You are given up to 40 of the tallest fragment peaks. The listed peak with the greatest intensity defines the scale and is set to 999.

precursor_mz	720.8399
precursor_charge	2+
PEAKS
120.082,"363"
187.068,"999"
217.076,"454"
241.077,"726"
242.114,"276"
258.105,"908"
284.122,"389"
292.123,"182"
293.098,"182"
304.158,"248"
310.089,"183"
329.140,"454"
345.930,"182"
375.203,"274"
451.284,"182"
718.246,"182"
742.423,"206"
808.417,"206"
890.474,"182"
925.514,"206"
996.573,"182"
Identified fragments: 187.068 b2, 258.105 b3, 329.140 b4
Match: EGAAAGGARSGHEDR
Est. probability: 60%

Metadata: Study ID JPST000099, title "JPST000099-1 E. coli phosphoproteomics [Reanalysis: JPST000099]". The sample was sourced from Escherichia coli. Conditions of this sample: extract: phosphopeptide enrichment. Peptides were produced with trypsin as the protease. What were the spectra measured on? TripleTOF 5600.